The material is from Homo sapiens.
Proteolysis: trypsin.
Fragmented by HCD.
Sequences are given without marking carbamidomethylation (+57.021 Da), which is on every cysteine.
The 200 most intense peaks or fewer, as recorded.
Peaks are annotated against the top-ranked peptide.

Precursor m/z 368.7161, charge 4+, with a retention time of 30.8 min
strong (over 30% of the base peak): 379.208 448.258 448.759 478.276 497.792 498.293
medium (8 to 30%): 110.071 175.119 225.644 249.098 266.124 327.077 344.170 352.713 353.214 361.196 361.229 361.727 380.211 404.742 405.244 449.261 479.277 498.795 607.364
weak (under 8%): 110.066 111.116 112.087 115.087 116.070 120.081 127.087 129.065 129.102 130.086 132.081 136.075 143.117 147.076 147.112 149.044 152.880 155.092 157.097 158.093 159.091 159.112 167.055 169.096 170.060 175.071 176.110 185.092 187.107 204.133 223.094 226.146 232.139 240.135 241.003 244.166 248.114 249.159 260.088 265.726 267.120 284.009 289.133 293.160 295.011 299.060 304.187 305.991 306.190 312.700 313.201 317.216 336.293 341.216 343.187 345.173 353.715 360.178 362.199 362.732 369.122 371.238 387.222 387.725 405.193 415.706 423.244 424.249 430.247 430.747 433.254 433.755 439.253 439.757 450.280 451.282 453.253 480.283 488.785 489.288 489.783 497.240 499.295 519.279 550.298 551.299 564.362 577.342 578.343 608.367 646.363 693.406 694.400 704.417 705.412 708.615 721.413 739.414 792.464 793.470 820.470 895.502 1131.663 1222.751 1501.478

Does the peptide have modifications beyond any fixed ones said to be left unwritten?
No, none.

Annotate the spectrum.
110.07: imm(H); 112.09: imm(R-NH3); 147.08: int SS-CO; 157.10: int SP-CO; 158.09: y1-NH3; 159.11: int VS-CO; 169.10: int VS-H2O; 175.07: int SS; 175.12: y1; 185.09: int SP; 187.11: int VS; 248.11: b2-H2O; 249.10: b2-NH3; 266.12: b2; 304.19: y5-NH3 2+; 312.70: y5 2+; 313.20: y5 2+ iso1; 341.22: int QLV; 352.71: y6-NH3 2+; 353.21: y6-NH3 2+ iso1; 353.72: y6-NH3 2+ iso2; 361.20: b3-H2O; 361.23: y6 2+; 361.73: y6 2+ iso1; 362.20: b3-H2O iso1; 371.24: y3; 379.21: b3; 380.21: b3 iso1; 404.74: y7 2+; 405.24: y7 2+ iso1; 433.25: b12 3+; 439.25: y8-H2O 2+; 439.76: y8-H2O 2+ iso1; 448.26: y8 2+; 448.76: y8 2+ iso1; 449.26: y8 2+ iso2; 450.28: a4; 451.28: a4 iso1; 478.28: b4; 479.28: b4 iso1; 480.28: b4 iso2; 488.79: y9-H2O 2+; 489.29: y9-H2O 2+ iso1; 497.79: y9 2+; 498.29: y9 2+ iso1; 498.80: y9 2+ iso2; 499.30: y9 2+ iso3; 577.34: b5; 607.36: y5-NH3; 608.37: y5-NH3 iso1; 646.36: b6-H2O; 704.42: y6-NH3; 895.50: y8

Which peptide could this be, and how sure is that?
1. HQLVVSSPPRPVR	firm

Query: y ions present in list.
y1, y3, y5, y6, y7, y8 and y9.

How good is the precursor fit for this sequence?
m/z calculated: 368.7178. Resulting error: -4.5 ppm.

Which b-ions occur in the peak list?
b2, b3, b4, b5 and b12.